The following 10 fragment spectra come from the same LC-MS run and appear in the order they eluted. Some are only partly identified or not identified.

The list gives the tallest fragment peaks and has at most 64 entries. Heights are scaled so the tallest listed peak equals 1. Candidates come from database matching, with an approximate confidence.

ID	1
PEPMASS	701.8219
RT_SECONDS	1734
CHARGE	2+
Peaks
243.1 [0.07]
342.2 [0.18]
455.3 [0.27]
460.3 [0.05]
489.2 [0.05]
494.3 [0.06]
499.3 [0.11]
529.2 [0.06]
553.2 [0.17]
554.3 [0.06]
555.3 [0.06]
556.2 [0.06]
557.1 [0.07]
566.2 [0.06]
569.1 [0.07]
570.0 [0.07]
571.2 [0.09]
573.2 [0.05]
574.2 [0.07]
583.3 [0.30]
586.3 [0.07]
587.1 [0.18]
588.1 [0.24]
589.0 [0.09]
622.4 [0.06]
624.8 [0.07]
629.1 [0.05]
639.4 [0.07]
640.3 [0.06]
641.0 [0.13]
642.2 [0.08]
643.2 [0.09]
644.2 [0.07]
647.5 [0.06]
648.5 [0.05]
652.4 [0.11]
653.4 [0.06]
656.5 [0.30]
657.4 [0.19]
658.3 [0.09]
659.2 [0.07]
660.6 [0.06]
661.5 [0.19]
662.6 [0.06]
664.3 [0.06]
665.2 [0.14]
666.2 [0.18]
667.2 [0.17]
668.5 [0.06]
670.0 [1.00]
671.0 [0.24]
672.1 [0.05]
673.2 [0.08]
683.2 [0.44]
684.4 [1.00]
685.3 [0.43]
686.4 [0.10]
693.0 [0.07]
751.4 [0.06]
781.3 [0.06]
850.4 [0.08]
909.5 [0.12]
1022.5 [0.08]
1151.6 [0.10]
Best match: HNEIQEVGSSM[Oxidation]R
Probability: 90%
Formula: C55H91N19O22S; From protein: Fibromodulin (FMOD, Q06828); Specificity: one end was not made by the enzyme
Interpreted peaks:
y8 2+	455.3
b4	494.3
y5	553.2
y5 iso1	554.3
b5	622.4
y6	652.4
y6 iso1	653.4
p-H2O 2+	693.0
b6	751.4
y7	781.3
b7	850.4
y8	909.5
y9	1022.5
y10	1151.6

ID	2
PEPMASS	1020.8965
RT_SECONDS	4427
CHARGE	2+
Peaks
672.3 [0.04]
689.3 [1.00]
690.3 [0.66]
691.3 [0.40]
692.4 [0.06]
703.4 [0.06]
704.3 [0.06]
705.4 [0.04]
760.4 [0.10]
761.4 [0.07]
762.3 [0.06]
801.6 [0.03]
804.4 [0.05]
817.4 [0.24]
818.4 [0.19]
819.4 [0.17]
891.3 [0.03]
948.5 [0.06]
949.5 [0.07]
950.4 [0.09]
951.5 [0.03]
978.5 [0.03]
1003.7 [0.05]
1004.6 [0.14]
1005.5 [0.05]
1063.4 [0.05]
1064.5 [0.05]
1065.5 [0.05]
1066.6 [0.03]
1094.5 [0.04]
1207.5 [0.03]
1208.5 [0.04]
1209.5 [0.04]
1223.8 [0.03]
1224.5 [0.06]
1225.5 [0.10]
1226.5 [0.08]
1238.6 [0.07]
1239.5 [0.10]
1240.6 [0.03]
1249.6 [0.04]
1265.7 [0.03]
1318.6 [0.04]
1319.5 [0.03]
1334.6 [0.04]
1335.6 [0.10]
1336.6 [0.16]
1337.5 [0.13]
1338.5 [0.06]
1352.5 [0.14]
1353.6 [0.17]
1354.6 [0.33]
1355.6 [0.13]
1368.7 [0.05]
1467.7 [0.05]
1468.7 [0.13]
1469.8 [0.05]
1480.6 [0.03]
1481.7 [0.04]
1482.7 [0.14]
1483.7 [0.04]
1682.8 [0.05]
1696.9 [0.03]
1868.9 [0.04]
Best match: none found

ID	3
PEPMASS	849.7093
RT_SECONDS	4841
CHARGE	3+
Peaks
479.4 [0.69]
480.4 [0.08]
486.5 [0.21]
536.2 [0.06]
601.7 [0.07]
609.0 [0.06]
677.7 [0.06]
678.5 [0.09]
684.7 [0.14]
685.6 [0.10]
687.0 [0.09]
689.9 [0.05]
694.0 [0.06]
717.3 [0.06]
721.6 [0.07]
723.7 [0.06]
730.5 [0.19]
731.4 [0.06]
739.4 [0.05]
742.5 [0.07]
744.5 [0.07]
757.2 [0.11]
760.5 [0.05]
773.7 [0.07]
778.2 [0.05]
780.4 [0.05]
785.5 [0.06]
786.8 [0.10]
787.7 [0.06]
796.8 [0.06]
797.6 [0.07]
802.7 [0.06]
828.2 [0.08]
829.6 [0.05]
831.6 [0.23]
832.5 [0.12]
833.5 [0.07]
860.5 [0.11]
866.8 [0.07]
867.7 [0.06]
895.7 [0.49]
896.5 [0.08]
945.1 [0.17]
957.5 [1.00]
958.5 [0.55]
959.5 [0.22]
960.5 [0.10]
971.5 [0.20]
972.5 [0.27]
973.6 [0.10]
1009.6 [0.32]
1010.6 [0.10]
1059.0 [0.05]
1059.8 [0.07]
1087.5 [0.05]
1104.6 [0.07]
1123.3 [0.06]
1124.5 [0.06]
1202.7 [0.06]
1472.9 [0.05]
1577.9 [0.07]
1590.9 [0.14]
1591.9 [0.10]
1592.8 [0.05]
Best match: none found

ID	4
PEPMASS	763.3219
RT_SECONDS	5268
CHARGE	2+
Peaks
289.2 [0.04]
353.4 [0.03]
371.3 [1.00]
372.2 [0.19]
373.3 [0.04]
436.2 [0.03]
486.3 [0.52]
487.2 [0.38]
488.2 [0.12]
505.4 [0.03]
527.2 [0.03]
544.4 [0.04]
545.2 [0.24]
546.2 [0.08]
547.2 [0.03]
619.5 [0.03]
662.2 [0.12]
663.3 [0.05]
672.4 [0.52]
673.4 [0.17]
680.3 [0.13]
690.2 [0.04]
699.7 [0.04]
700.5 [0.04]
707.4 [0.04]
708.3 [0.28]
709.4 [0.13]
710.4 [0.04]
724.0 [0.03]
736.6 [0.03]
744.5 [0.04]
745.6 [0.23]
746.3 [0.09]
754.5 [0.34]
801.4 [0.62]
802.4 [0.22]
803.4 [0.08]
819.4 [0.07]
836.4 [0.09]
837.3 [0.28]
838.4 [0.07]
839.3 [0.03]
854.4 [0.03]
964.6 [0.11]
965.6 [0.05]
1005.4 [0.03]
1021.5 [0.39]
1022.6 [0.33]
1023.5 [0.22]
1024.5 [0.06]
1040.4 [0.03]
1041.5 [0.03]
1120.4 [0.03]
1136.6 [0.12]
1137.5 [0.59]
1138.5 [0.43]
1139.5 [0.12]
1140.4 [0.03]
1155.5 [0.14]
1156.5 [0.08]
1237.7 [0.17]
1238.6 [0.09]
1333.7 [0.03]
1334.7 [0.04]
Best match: QC[Carbamidomethyl]TDGYEWDPVR
Probability: 99%
Formula: C65H92N18O23S; From protein: EGF-containing fibulin-like extracellular matrix protein 1 (EFEMP1, Q12805); Specificity: one end was not made by the enzyme
Interpreted peaks:
b2	289.2
y3-H2O	353.4
y3	371.3
y4	486.3
b4	505.4
b5-NH3	545.2
b5-NH3 iso1	546.2
y10 2+	619.5
y5	672.4
y5 iso1	673.4
b6-H2O	707.4
b6-NH3	708.3
b6-NH3 iso1	709.4
p-H2O 2+	754.5
y6	801.4
y6 iso1	802.4
b7-H2O	836.4
b7-NH3	837.3
b7-NH3 iso1	838.4
b7	854.4
y7	964.6
y7 iso1	965.6
y8	1021.5
b8	1040.4
b8 iso1	1041.5
y9	1136.6
b9-H2O	1137.5
b9-H2O iso1	1138.5
b9	1155.5
b9 iso1	1156.5
y10	1237.7
y10 iso1	1238.6
b11-H2O	1333.7
b11-NH3	1334.7

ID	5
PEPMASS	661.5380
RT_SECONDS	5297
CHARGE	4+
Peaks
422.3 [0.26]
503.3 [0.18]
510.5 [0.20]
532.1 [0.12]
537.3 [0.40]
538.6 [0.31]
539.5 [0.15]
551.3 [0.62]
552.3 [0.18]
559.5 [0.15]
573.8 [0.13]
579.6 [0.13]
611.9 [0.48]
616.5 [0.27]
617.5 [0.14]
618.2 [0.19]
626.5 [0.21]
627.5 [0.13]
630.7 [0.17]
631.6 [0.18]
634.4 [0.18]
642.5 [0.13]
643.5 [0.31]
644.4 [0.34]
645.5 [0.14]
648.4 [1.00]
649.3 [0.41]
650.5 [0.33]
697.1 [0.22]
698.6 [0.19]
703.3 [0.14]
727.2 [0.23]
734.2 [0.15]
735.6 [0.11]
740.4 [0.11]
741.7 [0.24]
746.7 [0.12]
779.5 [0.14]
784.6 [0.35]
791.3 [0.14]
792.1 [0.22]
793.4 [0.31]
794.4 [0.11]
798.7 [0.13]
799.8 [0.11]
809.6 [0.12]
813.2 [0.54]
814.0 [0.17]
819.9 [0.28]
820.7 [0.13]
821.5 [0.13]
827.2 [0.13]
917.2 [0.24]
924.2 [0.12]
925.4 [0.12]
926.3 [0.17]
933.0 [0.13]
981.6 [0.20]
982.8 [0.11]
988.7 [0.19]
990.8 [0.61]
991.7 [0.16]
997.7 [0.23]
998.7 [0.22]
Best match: none found

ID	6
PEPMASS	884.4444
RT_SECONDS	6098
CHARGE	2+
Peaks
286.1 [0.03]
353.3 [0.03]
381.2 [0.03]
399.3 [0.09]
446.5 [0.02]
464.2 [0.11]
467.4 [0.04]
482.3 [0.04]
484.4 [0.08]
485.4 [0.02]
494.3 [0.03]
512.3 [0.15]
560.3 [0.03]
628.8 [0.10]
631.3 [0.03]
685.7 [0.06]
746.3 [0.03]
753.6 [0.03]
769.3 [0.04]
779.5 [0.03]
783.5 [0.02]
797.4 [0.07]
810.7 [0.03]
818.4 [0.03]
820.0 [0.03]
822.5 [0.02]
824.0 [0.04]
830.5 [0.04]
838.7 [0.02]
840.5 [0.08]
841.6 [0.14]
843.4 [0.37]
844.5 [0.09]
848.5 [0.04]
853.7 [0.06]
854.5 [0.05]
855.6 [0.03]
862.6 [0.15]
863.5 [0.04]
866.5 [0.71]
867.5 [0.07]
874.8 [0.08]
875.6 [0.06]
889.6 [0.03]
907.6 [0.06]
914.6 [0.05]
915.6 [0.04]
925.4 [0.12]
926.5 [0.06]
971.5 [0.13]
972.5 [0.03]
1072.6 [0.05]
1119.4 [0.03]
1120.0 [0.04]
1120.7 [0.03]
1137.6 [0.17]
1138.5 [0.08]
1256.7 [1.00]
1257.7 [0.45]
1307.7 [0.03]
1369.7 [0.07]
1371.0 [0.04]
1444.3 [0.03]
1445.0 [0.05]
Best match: N[Deamidated]GLLLPSTGAPGEVGDNR
Probability: 95%
Formula: C74H122N22O28; From protein: Fibroleukin (FGL2, Q14314)
Interpreted peaks:
b3	286.1
b4-H2O	381.2
b4	399.3
a5	484.4
b5-H2O	494.3
b5	512.3
y5	560.3
y13 2+	628.8
y7	746.3
b8-H2O	779.5
b8	797.4
y8	843.4
y8 iso1	844.5
b9	854.5
b9 iso1	855.6
b10-H2O	907.6
y9	914.6
y9 iso1	915.6
b10	925.4
b10 iso1	926.5
y10	971.5
y10 iso1	972.5
y11	1072.6
y13	1256.7
y13 iso1	1257.7
b14	1307.7
y14	1369.7

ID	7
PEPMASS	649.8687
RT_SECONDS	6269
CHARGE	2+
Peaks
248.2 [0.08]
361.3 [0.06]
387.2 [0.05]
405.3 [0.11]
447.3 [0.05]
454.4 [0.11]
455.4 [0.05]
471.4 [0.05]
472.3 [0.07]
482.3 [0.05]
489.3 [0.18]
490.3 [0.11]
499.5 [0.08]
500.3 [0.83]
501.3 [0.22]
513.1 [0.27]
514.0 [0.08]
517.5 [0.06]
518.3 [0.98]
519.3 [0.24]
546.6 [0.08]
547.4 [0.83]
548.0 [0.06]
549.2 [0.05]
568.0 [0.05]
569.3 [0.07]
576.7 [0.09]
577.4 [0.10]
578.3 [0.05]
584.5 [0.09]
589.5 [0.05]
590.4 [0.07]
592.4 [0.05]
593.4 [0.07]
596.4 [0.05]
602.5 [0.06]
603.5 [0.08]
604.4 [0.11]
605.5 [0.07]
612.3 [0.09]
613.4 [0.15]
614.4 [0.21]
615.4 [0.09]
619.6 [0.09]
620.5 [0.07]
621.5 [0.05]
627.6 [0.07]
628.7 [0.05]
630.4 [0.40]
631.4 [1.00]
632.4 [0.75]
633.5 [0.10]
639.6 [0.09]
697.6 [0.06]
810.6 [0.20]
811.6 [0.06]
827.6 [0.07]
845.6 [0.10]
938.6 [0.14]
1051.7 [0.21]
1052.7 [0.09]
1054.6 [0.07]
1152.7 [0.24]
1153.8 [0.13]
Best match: IIGAVDQIQLTQ
Probability: 90%
Formula: C57H99N15O19; From protein: Caveolae-associated protein 1 (CAVIN1, Q6NZI2); Specificity: one end was not made by the enzyme
Interpreted peaks:
y2	248.2
y3	361.3
b5	454.4
y4-H2O	471.4
y4-NH3	472.3
y4	489.3
b6	569.3
y5	602.5
b7	697.6
b8	810.6
b8 iso1	811.6
y7-H2O	827.6
y7	845.6
b9	938.6
b10	1051.7
b10 iso1	1052.7
y10-H2O	1054.6
b11	1152.7
b11 iso1	1153.8

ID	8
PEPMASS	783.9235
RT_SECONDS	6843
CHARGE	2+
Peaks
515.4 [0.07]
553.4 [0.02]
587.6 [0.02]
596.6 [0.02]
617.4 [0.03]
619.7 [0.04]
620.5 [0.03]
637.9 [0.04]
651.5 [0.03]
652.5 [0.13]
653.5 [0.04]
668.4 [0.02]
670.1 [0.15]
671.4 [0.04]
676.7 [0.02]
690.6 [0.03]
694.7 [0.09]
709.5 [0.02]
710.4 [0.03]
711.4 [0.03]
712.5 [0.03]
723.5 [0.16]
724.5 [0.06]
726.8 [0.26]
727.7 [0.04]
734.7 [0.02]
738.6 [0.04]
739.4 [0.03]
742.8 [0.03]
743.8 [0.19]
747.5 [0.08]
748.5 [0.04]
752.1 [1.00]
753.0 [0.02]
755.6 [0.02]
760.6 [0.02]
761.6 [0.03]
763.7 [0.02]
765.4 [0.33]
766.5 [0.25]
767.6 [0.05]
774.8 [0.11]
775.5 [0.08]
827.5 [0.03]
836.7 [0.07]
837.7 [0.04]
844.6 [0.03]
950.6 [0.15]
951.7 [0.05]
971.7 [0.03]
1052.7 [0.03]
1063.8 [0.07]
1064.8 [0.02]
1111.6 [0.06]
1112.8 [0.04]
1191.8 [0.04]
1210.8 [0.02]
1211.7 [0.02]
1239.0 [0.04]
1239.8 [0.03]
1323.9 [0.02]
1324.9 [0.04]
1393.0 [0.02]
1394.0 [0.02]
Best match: N[Deamidated]LM[Oxidation]QLNLAHNILR
Probability: 95%
Formula: C67H115N21O20S; From protein: Prolargin (PRELP, P51888)
Interpreted peaks:
y4	515.4
b5	617.4
y5	652.5
y5 iso1	653.5
y11 2+	670.1
y6	723.5
y6 iso1	724.5
y12 2+	726.8
p-H2O 2+	774.8
b7-NH3	827.5
b7	844.6
y8	950.6
y8 iso1	951.7
b9	1052.7
y9	1063.8
y9 iso1	1064.8
y10	1191.8

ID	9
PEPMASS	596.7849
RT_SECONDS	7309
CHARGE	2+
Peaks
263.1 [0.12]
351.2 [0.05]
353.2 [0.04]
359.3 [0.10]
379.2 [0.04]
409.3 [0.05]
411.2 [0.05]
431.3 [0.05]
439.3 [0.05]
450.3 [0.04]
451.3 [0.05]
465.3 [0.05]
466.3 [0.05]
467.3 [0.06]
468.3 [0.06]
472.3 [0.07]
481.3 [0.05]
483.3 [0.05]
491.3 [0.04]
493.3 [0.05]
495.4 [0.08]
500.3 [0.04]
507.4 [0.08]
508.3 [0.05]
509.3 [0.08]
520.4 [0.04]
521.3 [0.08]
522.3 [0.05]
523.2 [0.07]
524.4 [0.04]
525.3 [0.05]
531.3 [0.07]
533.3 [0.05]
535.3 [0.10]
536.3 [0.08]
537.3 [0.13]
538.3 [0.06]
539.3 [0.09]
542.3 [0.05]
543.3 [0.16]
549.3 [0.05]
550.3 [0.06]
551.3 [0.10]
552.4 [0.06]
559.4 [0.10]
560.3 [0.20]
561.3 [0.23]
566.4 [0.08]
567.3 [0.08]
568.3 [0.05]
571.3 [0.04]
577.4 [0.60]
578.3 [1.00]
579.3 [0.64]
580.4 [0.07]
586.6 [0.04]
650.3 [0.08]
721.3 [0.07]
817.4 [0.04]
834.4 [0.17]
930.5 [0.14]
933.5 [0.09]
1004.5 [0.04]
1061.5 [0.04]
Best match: SAMC[Carbamidomethyl]AEAIVAGL
Probability: 85%
Formula: C49H85N13O17S2; From protein: Transforming growth factor-beta-induced protein ig-h3 (TGFBI, Q15582); Specificity: one end was not made by the enzyme
Interpreted peaks:
y4	359.3
b4	450.3
y5	472.3
a5	493.3
b5	521.3
y6	543.3
b6	650.3
b7	721.3
b8	834.4
b9	933.5
b10	1004.5
b11	1061.5

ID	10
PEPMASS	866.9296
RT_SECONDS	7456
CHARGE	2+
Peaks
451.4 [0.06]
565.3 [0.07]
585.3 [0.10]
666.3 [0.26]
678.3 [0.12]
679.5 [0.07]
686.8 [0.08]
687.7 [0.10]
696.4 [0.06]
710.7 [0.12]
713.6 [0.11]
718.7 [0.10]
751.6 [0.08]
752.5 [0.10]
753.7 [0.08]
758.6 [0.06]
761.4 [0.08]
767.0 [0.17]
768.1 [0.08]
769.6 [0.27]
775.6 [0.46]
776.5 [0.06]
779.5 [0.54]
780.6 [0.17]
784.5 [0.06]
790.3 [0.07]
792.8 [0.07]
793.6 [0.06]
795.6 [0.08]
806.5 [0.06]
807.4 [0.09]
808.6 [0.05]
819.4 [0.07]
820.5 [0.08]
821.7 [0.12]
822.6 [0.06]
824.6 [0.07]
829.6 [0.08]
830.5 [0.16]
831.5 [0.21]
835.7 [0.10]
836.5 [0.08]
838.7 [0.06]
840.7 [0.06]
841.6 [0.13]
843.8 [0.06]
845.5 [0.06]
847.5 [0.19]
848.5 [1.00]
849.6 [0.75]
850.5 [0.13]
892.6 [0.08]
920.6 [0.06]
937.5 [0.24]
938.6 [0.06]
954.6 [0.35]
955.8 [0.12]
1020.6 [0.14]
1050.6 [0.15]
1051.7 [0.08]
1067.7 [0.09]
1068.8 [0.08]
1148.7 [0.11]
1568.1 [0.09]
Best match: NNENLQQILTNATIM[Oxidation]
Probability: 99%
Formula: C71H121N21O27S; From protein: U4/U6 small nuclear ribonucleoprotein Prp31 (PRPF31, Q8WWY3); Specificity: one end was not made by the enzyme
Interpreted peaks:
y4	451.4
y5	565.3
b5	585.3
y6	666.3
b6-NH3	696.4
b6	713.6
y7-H2O	761.4
y7	779.5
y7 iso1	780.6
b7-NH3	824.6
b7	841.6
y8	892.6
b8-NH3	937.5
b8-NH3 iso1	938.6
b8	954.6
b8 iso1	955.8
y9	1020.6
b9-NH3	1050.6
b9-NH3 iso1	1051.7
b9	1067.7
y10	1148.7
b14	1568.1

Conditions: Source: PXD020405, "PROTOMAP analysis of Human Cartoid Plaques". Source species: Homo sapiens. The protein sample was treated with trypsin for digestion. Fragmentation: CID. Low-resolution MS/MS; allow 0.5 m/z on fragment masses.